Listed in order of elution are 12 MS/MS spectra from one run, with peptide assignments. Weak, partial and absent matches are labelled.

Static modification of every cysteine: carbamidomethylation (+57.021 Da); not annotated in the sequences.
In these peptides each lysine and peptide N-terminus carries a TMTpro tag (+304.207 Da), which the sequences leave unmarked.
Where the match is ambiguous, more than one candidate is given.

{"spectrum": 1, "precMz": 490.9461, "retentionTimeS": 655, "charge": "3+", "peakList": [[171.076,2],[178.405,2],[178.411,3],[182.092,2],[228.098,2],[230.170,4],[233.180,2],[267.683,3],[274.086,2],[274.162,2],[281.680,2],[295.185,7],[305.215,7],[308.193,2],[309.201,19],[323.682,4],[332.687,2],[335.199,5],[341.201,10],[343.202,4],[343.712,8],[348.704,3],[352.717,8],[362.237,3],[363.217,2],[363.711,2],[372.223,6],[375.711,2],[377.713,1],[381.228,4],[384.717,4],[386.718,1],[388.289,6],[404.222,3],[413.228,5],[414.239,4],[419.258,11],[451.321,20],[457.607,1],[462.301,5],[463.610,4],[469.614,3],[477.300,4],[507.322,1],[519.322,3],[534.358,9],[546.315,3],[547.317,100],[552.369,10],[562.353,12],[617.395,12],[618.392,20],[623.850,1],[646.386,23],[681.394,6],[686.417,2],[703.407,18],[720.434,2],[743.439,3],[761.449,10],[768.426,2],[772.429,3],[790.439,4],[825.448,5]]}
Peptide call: GGAGVGSM[+15.9949]T[-18.0106]K [very likely, 85%]
Molecular formula: C50[13C]14H109N13[15N]4O19S | Bonds covered: 8 of 9 | Species: Homo sapiens | Measured neutral mass: 1469.816 Da
Annotation: [(267.683, "y2^2+"), (305.215, "intact tag"), (309.201, "y3-CH4SO^2+"), (332.687, "y3-NH3^2+"), (341.201, "y3^2+"), (352.717, "y4-CH4SO^2+"), (362.237, "b1"), (375.711, "y4-H2O^2+"), (381.228, "y5-CH4SO^2+"), (384.717, "y4^2+"), (404.222, "y5-H2O^2+"), (413.228, "y5^2+"), (419.258, "b2"), (451.321, "y1"), (462.301, "a3"), (469.614, "precursor-CH4SO^3+"), (519.322, "a4"), (534.358, "y2"), (547.317, "b4"), (617.395, "y3-CH4SO"), (618.392, "a5"), (646.386, "b5"), (681.394, "y3"), (703.407, "b6"), (761.449, "y5-CH4SO"), (768.426, "y4"), (772.429, "b7-H2O"), (790.439, "b7"), (825.448, "y5")]

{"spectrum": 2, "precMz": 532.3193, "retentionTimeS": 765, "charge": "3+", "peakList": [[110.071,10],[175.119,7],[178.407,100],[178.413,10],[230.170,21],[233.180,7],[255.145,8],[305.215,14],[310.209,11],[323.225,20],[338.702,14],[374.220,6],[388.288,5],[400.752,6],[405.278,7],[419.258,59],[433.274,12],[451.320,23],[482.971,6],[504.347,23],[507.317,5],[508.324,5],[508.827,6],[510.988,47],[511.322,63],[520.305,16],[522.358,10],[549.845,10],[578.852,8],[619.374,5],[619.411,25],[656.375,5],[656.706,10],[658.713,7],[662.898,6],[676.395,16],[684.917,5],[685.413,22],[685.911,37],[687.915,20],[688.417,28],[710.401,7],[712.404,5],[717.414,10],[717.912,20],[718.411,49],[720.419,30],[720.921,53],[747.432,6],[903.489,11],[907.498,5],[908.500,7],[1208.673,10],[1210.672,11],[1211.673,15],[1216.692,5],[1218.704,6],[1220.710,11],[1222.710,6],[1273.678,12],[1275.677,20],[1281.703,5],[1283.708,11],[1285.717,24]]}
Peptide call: SQVGAASAPAK [very likely, 90%]
Molecular formula: C57[13C]14H121N15[15N]4O21 | Bonds covered: 7 of 10 | Species: Homo sapiens | Measured neutral mass: 1593.936 Da
Annotation: [(305.215, "intact tag"), (310.209, "y3^2+"), (451.320, "y1"), (504.347, "y2-H2O"), (520.305, "b2"), (522.358, "y2"), (619.374, "b3"), (619.411, "y3"), (676.395, "b4"), (747.432, "b5")]

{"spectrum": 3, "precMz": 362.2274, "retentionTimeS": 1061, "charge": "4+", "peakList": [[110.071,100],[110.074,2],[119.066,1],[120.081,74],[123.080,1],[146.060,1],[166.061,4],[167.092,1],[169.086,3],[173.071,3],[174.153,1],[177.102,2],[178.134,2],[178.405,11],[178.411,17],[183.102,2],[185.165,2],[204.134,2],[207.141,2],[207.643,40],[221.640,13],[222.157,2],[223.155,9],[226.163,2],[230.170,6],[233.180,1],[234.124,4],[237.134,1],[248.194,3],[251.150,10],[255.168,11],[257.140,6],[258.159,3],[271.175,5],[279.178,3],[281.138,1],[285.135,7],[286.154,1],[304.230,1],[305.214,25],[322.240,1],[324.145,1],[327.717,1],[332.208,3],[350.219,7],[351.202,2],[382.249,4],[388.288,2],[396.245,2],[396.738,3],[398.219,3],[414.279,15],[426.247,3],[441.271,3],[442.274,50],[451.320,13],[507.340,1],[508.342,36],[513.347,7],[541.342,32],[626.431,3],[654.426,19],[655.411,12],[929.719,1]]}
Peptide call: HVLHFGK [near certain, 99%]
Molecular formula: C56[13C]14H110N14[15N]4O14 | Bonds covered: 6 of 6 | Species: Homo sapiens | Measured neutral mass: 1444.880 Da
Annotation: [(110.071, "immonium H"), (120.081, "immonium F"), (221.640, "b1^2+"), (223.155, "internal LH-CO"), (226.163, "y1^2+"), (251.150, "internal LH"), (257.140, "internal HF-CO"), (271.175, "b2^2+"), (285.135, "internal HF"), (305.214, "intact tag"), (327.717, "b3^2+"), (350.219, "internal VLH"), (396.245, "b4^2+"), (396.738, "y4^2+"), (398.219, "internal LHF"), (414.279, "a1"), (442.274, "b1"), (451.320, "y1"), (508.342, "y2"), (513.347, "a2"), (541.342, "b2"), (626.431, "a3"), (654.426, "b3"), (655.411, "y3")]

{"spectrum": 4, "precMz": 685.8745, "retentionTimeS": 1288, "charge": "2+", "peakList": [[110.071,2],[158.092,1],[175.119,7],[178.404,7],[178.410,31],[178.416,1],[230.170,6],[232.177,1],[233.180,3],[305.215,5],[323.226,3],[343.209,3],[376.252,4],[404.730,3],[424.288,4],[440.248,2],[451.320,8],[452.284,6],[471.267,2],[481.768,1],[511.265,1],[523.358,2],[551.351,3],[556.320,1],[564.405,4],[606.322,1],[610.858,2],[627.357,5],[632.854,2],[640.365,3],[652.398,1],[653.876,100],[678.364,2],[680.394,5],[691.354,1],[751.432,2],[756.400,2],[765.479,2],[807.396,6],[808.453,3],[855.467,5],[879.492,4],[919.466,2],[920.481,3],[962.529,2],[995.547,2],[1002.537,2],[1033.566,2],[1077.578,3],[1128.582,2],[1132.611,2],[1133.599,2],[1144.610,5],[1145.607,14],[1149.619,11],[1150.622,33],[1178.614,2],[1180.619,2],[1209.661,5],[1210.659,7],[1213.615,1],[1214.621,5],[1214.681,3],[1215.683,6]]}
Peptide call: FVEAGAM[+15.9949]AVR [very likely, 90%]
Molecular formula: C54[13C]7H100N14[15N]2O17S | Bonds covered: 7 of 9 | Species: Homo sapiens | Measured neutral mass: 1369.734 Da
Annotation: [(158.092, "y1-NH3"), (175.119, "y1"), (305.215, "intact tag"), (424.288, "a1"), (452.284, "b1"), (523.358, "a2"), (551.351, "b2"), (556.320, "y6-CH4SO"), (627.357, "y7-CH4SO"), (652.398, "a3"), (653.876, "precursor-CH4SO^2+"), (680.394, "b3"), (691.354, "y7"), (751.432, "b4"), (756.400, "y8-CH4SO"), (808.453, "b5"), (855.467, "y9-CH4SO"), (879.492, "b6"), (919.466, "y9"), (962.529, "b7-CH4SO"), (1033.566, "b8-CH4SO"), (1178.614, "b9-H2O")]

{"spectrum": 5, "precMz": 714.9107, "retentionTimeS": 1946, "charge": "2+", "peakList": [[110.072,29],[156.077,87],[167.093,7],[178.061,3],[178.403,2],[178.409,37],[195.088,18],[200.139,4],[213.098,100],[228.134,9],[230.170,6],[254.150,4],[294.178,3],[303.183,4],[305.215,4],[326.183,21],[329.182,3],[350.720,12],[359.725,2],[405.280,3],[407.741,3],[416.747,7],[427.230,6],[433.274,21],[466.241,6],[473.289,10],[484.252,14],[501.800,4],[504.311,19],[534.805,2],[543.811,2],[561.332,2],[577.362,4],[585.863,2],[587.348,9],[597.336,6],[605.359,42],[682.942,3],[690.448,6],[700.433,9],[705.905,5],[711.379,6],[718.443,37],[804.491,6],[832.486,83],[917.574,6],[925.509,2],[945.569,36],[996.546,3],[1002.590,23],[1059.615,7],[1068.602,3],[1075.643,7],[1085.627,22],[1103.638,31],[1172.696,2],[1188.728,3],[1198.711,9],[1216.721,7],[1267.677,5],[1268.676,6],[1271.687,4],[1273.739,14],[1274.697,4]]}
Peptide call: QATINIGTIGH [near certain, 99%]
Molecular formula: C56[13C]7H106N16[15N]2O19 | Bonds covered: 10 of 10 | Measured neutral mass: 1427.807 Da
Annotation: [(110.072, "immonium H"), (156.077, "y1"), (195.088, "y2-H2O"), (200.139, "internal IN-CO"), (213.098, "y2"), (228.134, "internal IN"), (305.215, "intact tag"), (326.183, "y3"), (329.182, "internal TIN"), (405.280, "a1"), (427.230, "y4"), (433.274, "b1"), (466.241, "y5-H2O"), (484.252, "y5"), (504.311, "b2"), (577.362, "a3"), (587.348, "b3-H2O"), (597.336, "y6"), (605.359, "b3"), (690.448, "a4"), (700.433, "b4-H2O"), (705.905, "precursor-H2O^2+"), (711.379, "y7"), (718.443, "b4"), (804.491, "a5"), (832.486, "b5"), (917.574, "a6"), (925.509, "y9"), (945.569, "b6"), (996.546, "y10"), (1002.590, "b7"), (1075.643, "a8"), (1085.627, "b8-H2O"), (1103.638, "b8"), (1188.728, "a9"), (1198.711, "b9-H2O"), (1216.721, "b9"), (1273.739, "b10")]

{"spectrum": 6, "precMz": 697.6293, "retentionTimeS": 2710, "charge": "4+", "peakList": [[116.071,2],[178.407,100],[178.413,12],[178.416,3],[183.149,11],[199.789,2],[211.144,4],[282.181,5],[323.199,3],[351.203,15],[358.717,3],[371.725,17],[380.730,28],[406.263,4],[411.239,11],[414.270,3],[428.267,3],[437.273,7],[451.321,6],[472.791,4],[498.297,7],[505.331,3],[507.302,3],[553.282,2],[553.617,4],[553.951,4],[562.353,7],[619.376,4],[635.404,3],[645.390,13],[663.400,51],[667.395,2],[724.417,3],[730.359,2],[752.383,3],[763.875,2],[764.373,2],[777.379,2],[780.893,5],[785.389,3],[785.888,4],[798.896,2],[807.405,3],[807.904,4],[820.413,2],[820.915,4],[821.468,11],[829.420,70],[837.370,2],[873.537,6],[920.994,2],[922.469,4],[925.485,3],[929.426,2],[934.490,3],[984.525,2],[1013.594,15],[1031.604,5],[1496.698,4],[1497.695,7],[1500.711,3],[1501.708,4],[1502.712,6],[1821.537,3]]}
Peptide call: not identified
Measured neutral mass: 2786.488 Da

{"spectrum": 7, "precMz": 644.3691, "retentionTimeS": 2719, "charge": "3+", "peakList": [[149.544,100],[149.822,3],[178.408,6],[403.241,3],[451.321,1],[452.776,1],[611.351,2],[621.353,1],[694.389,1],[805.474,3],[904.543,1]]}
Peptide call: TASGIAVVAVM[+15.9949]CK [very likely, 90%]
Molecular formula: C71[13C]14H149N17[15N]4O24S2 | Bonds covered: 5 of 12 | Species: Homo sapiens | Measured neutral mass: 1930.085 Da
Annotation: [(451.321, "y1"), (611.351, "y2"), (621.353, "b4"), (694.389, "y3-CH4SO"), (805.474, "b6"), (904.543, "b7")]

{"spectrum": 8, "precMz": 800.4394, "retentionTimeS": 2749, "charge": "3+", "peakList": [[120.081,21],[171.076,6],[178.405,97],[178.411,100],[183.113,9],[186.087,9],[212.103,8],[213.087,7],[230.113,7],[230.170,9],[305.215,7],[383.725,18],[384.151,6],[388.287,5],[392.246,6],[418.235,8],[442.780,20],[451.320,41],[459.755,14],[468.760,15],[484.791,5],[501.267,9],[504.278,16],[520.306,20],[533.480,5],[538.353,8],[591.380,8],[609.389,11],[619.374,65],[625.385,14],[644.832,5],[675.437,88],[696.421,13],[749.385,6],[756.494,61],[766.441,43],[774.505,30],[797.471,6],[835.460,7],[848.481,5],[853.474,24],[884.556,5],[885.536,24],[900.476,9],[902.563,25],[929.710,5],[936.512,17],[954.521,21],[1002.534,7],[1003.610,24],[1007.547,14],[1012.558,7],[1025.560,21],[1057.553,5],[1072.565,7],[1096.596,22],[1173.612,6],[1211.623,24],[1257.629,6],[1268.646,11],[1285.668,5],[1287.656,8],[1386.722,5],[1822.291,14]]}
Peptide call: SQVFSTAADGQTQVE[-18.0106]IK [very likely, 90%]
Molecular formula: C93[13C]14H173N23[15N]4O34 | Bonds covered: 15 of 16 | Species: Homo sapiens | Measured neutral mass: 2398.296 Da
Annotation: [(120.081, "immonium F"), (186.087, "internal GQ"), (212.103, "internal QT-H2O"), (230.113, "internal QT"), (305.215, "intact tag"), (392.246, "b1"), (442.780, "y5-H2O^2+"), (451.320, "y1"), (520.306, "b2"), (591.380, "a3"), (619.374, "b3"), (675.437, "y3"), (756.494, "y4-H2O"), (766.441, "b4"), (774.505, "y4"), (835.460, "b5-H2O"), (853.474, "b5"), (884.556, "y5-H2O"), (885.536, "y5-NH3"), (902.563, "y5"), (936.512, "b6-H2O"), (954.521, "b6"), (1003.610, "y6"), (1007.547, "b7-H2O"), (1025.560, "b7"), (1096.596, "b8"), (1211.623, "b9"), (1268.646, "b10")]

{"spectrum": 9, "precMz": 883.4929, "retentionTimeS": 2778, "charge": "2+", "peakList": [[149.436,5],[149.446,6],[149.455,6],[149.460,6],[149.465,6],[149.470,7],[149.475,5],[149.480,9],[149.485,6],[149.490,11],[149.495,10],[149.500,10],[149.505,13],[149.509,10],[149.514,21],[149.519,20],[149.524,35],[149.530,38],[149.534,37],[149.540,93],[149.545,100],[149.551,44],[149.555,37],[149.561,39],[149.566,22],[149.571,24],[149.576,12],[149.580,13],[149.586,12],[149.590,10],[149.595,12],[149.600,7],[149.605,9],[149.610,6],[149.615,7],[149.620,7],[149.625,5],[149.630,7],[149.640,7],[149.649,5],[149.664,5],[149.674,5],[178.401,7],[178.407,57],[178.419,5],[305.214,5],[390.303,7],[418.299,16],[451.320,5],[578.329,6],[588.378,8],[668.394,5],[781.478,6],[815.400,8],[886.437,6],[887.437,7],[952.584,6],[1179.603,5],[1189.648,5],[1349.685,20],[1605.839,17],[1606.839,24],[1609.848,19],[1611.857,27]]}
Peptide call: ISYLVAPGSASGPSR [likely, 65%]
Measured neutral mass: 1764.971 Da
Annotation: [(305.214, "intact tag"), (390.303, "a1"), (418.299, "b1"), (668.394, "b3"), (781.478, "b4"), (815.400, "y9"), (886.437, "y10")]

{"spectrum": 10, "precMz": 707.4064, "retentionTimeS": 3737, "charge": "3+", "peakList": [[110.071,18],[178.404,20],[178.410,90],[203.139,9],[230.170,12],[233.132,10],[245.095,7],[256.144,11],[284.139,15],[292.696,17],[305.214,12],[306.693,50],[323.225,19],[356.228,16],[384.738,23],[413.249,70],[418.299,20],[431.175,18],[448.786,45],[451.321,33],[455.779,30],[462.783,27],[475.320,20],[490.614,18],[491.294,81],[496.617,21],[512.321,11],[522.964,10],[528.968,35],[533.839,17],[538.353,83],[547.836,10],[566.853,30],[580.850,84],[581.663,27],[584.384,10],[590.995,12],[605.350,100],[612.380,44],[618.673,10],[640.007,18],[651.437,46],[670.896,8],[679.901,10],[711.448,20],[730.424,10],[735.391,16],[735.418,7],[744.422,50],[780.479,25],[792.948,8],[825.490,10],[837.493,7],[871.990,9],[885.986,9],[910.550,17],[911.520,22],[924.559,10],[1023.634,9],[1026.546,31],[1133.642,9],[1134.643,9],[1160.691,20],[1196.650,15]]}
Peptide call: LGHVGGVGIDMEISK [near certain, 99%]
Molecular formula: C81[13C]14H160N20[15N]4O27S | Bonds covered: 14 of 14 | Species: Homo sapiens | Measured neutral mass: 2119.197 Da
Annotation: [(110.071, "immonium H"), (305.214, "intact tag"), (306.693, "b3^2+"), (356.228, "b4^2+"), (384.738, "b5^2+"), (413.249, "b6^2+"), (418.299, "b1"), (451.321, "y1"), (462.783, "b7^2+"), (475.320, "b2"), (491.294, "b8^2+"), (538.353, "y2"), (547.836, "b9^2+"), (584.384, "a3"), (605.350, "b10^2+"), (612.380, "b3"), (651.437, "y3"), (711.448, "b4"), (735.391, "b12^2+"), (780.479, "y4"), (825.490, "b6"), (911.520, "y5"), (924.559, "b7"), (1026.546, "y6"), (1196.650, "y8")]

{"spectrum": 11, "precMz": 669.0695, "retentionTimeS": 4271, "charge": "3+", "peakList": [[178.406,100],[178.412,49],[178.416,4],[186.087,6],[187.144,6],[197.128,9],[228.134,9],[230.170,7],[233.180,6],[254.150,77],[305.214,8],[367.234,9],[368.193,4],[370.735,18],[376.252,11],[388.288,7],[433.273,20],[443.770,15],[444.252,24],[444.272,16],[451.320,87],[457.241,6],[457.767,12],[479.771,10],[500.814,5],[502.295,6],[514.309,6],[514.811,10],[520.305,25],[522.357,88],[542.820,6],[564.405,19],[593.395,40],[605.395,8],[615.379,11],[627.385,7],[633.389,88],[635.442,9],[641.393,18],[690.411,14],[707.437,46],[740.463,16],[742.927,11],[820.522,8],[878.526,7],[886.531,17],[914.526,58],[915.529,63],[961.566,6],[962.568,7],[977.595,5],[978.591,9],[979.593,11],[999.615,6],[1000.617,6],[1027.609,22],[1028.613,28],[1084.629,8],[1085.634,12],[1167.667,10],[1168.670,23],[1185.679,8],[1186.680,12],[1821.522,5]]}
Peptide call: QSLGE[-18.0106]LIGTLNAAK [very likely, 85%]
Molecular formula: C77[13C]14H155N19[15N]4O26 | Bonds covered: 12 of 13 | Species: Homo sapiens | Measured neutral mass: 2004.187 Da
Annotation: [(186.087, "internal NA"), (228.134, "internal LN"), (305.214, "intact tag"), (433.273, "b1"), (451.320, "y1"), (502.295, "b2-H2O"), (520.305, "b2"), (522.357, "y2"), (593.395, "y3"), (605.395, "a3"), (615.379, "b3-H2O"), (633.389, "b3"), (690.411, "b4"), (707.437, "y4"), (820.522, "y5"), (886.531, "a6"), (914.526, "b6"), (915.529, "b6 iso1"), (961.566, "y7-NH3"), (962.568, "y7-NH3 iso1"), (978.591, "y7"), (999.615, "a7"), (1000.617, "a7 iso1"), (1027.609, "b7"), (1028.613, "b7 iso1"), (1084.629, "b8"), (1167.667, "b9-H2O"), (1185.679, "b9")]

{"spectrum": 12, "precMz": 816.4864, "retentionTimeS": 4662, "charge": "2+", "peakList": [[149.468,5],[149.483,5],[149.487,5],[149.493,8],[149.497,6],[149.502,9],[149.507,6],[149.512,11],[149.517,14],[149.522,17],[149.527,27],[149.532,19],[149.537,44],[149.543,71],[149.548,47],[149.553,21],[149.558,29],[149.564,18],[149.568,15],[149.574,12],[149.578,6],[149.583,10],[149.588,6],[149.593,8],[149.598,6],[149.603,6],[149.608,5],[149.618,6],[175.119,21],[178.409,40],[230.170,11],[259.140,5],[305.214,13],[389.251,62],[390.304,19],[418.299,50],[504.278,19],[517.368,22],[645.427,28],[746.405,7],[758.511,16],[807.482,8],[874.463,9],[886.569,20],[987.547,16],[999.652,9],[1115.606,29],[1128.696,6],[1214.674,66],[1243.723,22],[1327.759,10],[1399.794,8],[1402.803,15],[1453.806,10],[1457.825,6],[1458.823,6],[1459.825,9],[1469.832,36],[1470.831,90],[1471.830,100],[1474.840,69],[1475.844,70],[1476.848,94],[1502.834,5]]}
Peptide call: IVQLQIEDLTR [near certain, 99%]
Molecular formula: C66[13C]7H127N17[15N]2O22 | Bonds covered: 9 of 10 | Species: Homo sapiens | Measured neutral mass: 1630.958 Da
Annotation: [(175.119, "y1"), (259.140, "y2-NH3"), (305.214, "intact tag"), (389.251, "y3"), (390.304, "a1"), (418.299, "b1"), (504.278, "y4"), (517.368, "b2"), (645.427, "b3"), (746.405, "y6"), (758.511, "b4"), (807.482, "precursor-H2O^2+"), (874.463, "y7"), (886.569, "b5"), (987.547, "y8"), (999.652, "b6"), (1115.606, "y9"), (1128.696, "b7"), (1214.674, "y10"), (1243.723, "b8")]

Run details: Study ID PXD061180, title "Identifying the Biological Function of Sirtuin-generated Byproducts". Sample from Homo sapiens. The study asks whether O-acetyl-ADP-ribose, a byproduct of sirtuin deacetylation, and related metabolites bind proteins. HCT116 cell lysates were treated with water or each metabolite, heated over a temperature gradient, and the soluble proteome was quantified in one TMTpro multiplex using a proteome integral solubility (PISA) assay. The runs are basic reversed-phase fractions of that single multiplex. Enzyme: trypsin. These are HCD spectra acquired on Orbitrap Fusion Lumos.